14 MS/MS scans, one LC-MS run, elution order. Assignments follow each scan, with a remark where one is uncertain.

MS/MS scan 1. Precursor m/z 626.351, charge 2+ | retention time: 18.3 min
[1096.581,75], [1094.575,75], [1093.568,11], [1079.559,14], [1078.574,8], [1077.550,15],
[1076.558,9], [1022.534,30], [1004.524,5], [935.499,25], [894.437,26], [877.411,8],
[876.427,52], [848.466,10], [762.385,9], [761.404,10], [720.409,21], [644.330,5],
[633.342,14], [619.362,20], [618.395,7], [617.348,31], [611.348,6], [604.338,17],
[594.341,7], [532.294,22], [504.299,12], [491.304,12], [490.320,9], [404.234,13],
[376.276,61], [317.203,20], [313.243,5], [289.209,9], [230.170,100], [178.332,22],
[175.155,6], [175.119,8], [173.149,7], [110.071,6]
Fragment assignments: 230.17: tag ion | 289.21: a1 | 317.20: b1 | 376.28: y1 | 404.23: b2 | 491.30: y2 | 504.30: a3 | 532.29: b3 | 617.35: precursor-18^2 | 619.36: y3 | 633.34: b4 | 720.41: y4 | 761.40: b5 | 848.47: y5 | 876.43: b6 | 935.50: y6
Top candidate: (tmt)-SSQTQN(deam)K(tmt)
Confidence: 95%

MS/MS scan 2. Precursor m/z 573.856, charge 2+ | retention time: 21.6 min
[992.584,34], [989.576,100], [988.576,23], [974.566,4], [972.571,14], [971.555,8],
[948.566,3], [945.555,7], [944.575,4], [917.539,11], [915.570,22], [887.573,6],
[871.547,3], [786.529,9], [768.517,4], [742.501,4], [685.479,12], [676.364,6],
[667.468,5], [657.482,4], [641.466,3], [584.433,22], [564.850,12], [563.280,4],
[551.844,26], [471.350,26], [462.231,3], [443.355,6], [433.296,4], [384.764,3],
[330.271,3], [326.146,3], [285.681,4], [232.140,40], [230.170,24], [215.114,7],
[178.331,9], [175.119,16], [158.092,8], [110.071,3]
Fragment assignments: 158.09: y1-17 | 175.12: y1 | 215.11: y2-17 | 230.17: tag ion | 232.14: y2 | 330.27: a1 | 384.76: b5-18^2 | 443.36: a2 | 462.23: y4 | 471.35: b2 | 563.28: y5 | 564.85: precursor-18^2 | 584.43: b3 | 657.48: a4 | 667.47: b4-18 | 676.36: y6 | 685.48: b4 | 768.52: b5-18 | 786.53: b5 | 887.57: a6 | 915.57: b6
Top candidate: (tmt)-KILTTEGR
Confidence: 55%
Runners-up: K(tmt)ILTTEGR, probability 30%
The peaks do not settle the modification site.

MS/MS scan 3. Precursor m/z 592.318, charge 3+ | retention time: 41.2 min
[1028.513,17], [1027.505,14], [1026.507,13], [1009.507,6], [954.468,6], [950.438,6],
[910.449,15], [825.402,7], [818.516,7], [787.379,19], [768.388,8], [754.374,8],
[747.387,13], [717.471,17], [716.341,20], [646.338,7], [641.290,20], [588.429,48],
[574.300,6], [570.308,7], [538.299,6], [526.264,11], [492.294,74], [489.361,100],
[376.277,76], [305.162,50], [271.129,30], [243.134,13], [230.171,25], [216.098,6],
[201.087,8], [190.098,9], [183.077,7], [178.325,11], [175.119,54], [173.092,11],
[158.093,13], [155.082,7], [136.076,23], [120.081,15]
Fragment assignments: 173.09: a2 | 183.08: b2-18 | 201.09: b2 | 230.17: tag ion | 376.28: y1 | 489.36: y2 | 588.43: y3 | 717.47: y4 | 818.52: y5
Top candidate: EALENANTNTEVLK(tmt)
Confidence: 90%

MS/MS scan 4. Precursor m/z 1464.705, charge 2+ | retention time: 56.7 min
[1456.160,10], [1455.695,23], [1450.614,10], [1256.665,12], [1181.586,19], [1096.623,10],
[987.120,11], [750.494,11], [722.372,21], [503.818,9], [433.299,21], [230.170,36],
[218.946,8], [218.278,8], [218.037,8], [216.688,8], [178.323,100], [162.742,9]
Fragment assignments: 230.17: tag ion | 433.30: y2 | 722.37: y4 | 750.49: b2 | 1096.62: b5 | 1181.59: y8 | 1256.67: b6 | 1455.70: precursor-17^2
Top candidate: (tmt)-YK(tmt)C(cam)SVC(cam)PDYDLC(cam)SVC(cam)EGK(tmt) selected as M+1
Confidence: 90%

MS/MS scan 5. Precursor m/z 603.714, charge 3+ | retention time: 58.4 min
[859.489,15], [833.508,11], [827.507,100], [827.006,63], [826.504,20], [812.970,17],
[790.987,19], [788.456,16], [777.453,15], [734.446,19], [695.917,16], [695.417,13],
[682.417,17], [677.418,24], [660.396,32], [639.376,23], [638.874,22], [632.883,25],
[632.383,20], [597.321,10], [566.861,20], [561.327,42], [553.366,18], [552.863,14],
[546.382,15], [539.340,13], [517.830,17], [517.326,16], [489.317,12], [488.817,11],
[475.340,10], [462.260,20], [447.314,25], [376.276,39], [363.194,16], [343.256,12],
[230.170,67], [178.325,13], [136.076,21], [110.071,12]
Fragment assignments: 230.17: tag ion | 343.26: b1 | 376.28: y1 | 447.31: y2 | 488.82: b4^2 | 489.32: b4^2 isotope | 517.33: b5^2 | 517.83: b5^2 isotope | 546.38: y3 | 566.86: b6^2 | 632.38: b7^2 | 632.88: b7^2 isotope | 660.40: y4-17 | 677.42: y4 | 833.51: y6
Top candidate: (tmt)-LFK(tmt)EGVMVAK(tmt)
Confidence: 99%

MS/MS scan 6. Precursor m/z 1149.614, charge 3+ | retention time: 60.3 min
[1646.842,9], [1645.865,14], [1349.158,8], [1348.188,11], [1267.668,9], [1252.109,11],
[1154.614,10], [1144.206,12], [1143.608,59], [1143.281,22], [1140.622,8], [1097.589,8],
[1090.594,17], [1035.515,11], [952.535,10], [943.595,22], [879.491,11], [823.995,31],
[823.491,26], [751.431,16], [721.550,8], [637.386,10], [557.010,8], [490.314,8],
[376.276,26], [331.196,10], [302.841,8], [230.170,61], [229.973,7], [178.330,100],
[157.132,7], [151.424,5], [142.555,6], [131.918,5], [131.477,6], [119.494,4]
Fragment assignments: 230.17: tag ion | 376.28: y1 | 490.31: y2 | 637.39: y3 | 751.43: y4 | 823.49: b9^2 | 824.00: b9^2 isotope | 879.49: y5 | 943.60: b5 | 952.54: b11^2 | 1090.59: b13^2 | 1143.28: precursor-18^3 | 1143.61: precursor-17^3 | 1154.61: b14^2 | 1252.11: y16^2 | 1348.19: b17^2
Top candidate: (tmt)-LGK(tmt)ADETK(tmt)DEQ(deam)FEQC(cam)VQNFNK(tmt) selected as M+1
Confidence: 60%
Runners-up: (tmt)-LGK(tmt)ADETK(tmt)DEQFEQC(cam)VQNFNK(tmt) selected as M+2, probability 25%
Deamidation and a 13C precursor both add about 1 Da.

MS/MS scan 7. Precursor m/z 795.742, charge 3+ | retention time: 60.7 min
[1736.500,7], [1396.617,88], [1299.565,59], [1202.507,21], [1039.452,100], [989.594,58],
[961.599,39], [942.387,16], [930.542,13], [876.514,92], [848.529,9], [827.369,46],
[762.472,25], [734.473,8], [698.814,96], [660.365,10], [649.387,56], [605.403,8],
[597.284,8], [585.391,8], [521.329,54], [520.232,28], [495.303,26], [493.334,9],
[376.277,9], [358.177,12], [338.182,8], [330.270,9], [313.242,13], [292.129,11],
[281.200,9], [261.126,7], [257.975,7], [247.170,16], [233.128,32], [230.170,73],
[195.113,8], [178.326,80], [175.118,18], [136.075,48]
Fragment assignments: 136.08: imm. Y | 175.12: y1 | 195.11: internal PP | 230.17: tag ion | 292.13: internal YQ | 330.27: a1 | 338.18: y2 | 358.18: internal PPY | 493.33: a2 | 495.30: b6^2 | 520.23: y8^2 | 521.33: b2 | 597.28: y4 | 649.39: b3 | 698.81: y11^2 | 734.47: a4 | 762.47: b4 | 827.37: y6 | 876.51: b5 | 942.39: y7 | 961.60: a6 | 989.59: b6 | 1039.45: y8 | 1202.51: y9 | 1299.57: y10 | 1396.62: y11
Top candidate: K(tmt)YQLNLPPYPDTEC(cam)VYR
Confidence: 99%

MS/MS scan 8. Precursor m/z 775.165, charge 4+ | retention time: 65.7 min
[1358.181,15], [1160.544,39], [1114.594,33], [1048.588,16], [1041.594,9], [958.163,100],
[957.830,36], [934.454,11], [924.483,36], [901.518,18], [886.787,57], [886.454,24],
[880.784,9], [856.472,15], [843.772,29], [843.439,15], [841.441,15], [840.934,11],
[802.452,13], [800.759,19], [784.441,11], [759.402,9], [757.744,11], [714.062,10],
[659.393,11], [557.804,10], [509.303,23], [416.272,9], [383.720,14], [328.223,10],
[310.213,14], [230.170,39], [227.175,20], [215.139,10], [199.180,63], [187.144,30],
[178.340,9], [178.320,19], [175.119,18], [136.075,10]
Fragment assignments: 136.08: imm. Y | 175.12: y1 | 199.18: a2 | 227.18: b2 | 230.17: tag ion | 310.21: b3-18 | 328.22: b3 | 759.40: y11^2 | 840.93: y12^2 | 841.44: y12^2 isotope | 843.44: y17^3 | 843.77: y17^3 isotope | 886.45: y18^3 | 886.79: y18^3 isotope | 934.45: y8 | 957.83: y20^3 | 958.16: y20^3 isotope | 1160.54: y10
Top candidate: LITLEEEMTK(tmt)YK(tmt)PESEELTAER
Confidence: 90%

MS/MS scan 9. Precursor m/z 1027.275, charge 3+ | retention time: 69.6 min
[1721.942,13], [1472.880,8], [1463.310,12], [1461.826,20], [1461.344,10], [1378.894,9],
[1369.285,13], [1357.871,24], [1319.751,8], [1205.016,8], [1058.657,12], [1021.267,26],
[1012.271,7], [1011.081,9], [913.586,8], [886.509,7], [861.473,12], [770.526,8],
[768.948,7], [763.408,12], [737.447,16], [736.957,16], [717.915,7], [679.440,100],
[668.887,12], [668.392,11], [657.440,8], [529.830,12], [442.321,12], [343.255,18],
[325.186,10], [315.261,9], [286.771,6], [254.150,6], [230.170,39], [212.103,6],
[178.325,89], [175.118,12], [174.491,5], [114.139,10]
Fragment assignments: 175.12: y1 | 230.17: tag ion | 315.26: a1 | 343.26: b1 | 442.32: b2 | 529.83: b6^2 | 668.39: b8^2 | 679.44: y11^2 | 717.92: b9^2 | 736.96: y12^2 | 861.47: b12^2 | 913.59: y9 | 1011.08: y17^2 | 1021.27: precursor-17^3 | 1058.66: b6 | 1357.87: y11 | 1472.88: y12 | 1721.94: b12
Top candidate: (tmt)-IVSGK(tmt)DYNVTAN(deam)SK(tmt)LVIITAGAR selected as M+1
Confidence: 75%

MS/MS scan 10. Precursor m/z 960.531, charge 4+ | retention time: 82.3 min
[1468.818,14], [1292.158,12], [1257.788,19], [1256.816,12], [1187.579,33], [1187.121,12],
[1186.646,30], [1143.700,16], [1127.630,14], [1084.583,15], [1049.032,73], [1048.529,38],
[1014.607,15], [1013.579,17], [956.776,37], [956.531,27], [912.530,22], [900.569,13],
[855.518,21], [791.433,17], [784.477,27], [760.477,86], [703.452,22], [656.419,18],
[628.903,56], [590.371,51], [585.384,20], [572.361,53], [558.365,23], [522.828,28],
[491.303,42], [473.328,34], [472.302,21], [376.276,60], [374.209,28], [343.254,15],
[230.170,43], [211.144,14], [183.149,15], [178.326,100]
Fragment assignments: 230.17: tag ion | 343.25: b1 | 374.21: internal PLY | 376.28: y1 | 472.30: b5^2 | 473.33: y2 | 522.83: b6^2 | 572.36: b7^2 | 628.90: b8^2 | 1049.03: y13^2 | 1084.58: b22^3 | 1143.70: b7 | 1256.82: b8 | 1292.16: y17^2
Top candidate: (tmt)-LK(tmt)AGDTVIPLYIPQC(cam)GEC(cam)K(tmt)FC(cam)LN(deam)PK(tmt)
Confidence: 70%
Runners-up: (tmt)-LK(tmt)AGDTVIPLYIPQ(deam)C(cam)GEC(cam)K(tmt)FC(cam)LNPK(tmt), probability 20%

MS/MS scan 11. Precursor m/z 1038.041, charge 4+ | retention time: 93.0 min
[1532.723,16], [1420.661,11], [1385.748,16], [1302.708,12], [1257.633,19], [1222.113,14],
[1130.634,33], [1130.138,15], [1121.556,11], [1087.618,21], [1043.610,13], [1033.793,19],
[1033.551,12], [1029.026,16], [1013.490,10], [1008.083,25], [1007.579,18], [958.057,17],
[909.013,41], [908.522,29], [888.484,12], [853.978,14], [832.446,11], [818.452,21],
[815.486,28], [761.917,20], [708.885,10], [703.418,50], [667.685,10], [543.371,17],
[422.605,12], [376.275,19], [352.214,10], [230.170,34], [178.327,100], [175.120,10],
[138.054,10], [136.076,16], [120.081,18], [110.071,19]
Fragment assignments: 110.07: imm. H | 136.08: imm. Y | 230.17: tag ion | 352.21: y4^2 | 376.28: y1 | 703.42: y4 | 761.92: b12^2 | 818.45: b13^2 | 832.45: y5 | 853.98: b14^2 | 1033.55: precursor-17^4 | 1033.79: precursor-17^4 isotope | 1121.56: y7 | 1385.75: b11
Top candidate: (tmt)-LIALSIDSVEDHLAWSK(tmt)DINAYNC(cam)EEPTEK(tmt) selected as M+1
Confidence: 70%
Runners-up: (tmt)-LIALSIDSVEDHLAWSK(tmt)DIN(deam)AYNC(cam)EEPTEK(tmt), probability 10%; (tmt)-LIALSIDSVEDHLAWSK(tmt)DINAYN(deam)C(cam)EEPTEK(tmt), probability 10%
Deamidation and a 13C precursor both add about 1 Da.

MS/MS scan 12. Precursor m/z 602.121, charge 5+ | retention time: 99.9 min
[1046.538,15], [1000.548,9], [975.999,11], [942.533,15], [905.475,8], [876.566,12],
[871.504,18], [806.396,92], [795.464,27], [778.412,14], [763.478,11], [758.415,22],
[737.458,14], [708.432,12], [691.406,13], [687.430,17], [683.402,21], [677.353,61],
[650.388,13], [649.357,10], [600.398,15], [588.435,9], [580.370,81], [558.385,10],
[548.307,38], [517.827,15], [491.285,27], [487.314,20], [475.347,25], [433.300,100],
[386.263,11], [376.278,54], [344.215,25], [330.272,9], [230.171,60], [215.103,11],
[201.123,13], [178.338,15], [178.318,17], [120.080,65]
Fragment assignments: 120.08: imm. F | 201.12: internal SL | 215.10: internal VD | 230.17: tag ion | 344.22: b1 | 376.28: y1 | 433.30: y2 | 487.31: internal K(tmt)E | 491.29: b2 | 548.31: b3 | 558.39: internal SLK(tmt) | 580.37: y3 | 600.40: internal LK(tmt)E | 649.36: a4 | 677.35: b4 | 687.43: internal ESLK(tmt) | 691.41: y4-17 | 708.43: y4 | 795.46: y5 | 806.40: b5 | 905.48: b6 | 942.53: y6 | 976.00: b13^2
Top candidate: (tmt)-NFGEEVDDESLK(tmt)ELFSQFGK(tmt) selected as M+1
Confidence: 99%

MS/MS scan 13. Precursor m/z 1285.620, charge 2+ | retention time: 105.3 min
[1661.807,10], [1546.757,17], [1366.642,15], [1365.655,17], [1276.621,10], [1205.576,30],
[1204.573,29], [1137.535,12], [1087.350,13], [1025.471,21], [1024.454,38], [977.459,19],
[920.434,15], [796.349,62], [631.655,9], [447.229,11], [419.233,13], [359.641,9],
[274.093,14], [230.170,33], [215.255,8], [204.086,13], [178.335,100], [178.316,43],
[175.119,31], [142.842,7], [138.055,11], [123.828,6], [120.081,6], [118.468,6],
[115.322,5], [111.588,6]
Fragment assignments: 120.08: imm. F | 175.12: y1 | 230.17: tag ion | 419.23: a2 | 447.23: b2 | 796.35: b5 | 920.43: y8 | 977.46: y9 | 1024.45: b7 | 1137.54: b8 | 1204.57: y11 | 1205.58: y11 isotope | 1276.62: precursor-17^2 | 1365.66: b10
Top candidate: (tmt)-GC(cam)FSDLDLIDNLGPAMMLSDR selected as M+1
Confidence: 90%

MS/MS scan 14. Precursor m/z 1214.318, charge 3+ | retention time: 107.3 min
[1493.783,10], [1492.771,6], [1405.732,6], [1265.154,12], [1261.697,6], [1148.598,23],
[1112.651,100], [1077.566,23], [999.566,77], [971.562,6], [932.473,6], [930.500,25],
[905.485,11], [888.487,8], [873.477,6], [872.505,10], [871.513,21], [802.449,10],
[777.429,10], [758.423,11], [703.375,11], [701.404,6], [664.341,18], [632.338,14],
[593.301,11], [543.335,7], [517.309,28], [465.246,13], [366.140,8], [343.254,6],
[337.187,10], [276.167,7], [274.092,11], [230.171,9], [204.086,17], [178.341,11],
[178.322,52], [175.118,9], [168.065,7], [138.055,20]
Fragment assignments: 175.12: y1 | 230.17: tag ion | 276.17: y2 | 337.19: internal PPAA | 343.25: b1 | 465.25: internal PPAAQ | 517.31: y4 | 543.34: b3 | 593.30: internal PPAAQQ | 632.34: y5 | 701.40: b5 | 703.38: y6 | 758.42: b6 | 802.45: y7 | 871.51: b7 | 873.48: y8 | 930.50: y9 | 999.57: b8 | 1077.57: y10 | 1112.65: b9 | 1148.60: y11 | 1261.70: y12 | 1405.73: y14 | 1492.77: y15 | 1493.78: y15 isotope
Top candidate: (tmt)-LAEGTGLQIPPAAQQALQMSGSLAFGAVADLQTR selected as M+1
Confidence: 99%

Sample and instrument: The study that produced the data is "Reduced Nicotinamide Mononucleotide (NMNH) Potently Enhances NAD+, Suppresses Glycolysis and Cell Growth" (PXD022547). The sample analysed here came from Homo sapiens. Experimental condition: material: cultured cells. Peptides were produced with trypsin as the protease. Fragmentation by HCD; spectra measured on Orbitrap Fusion Lumos.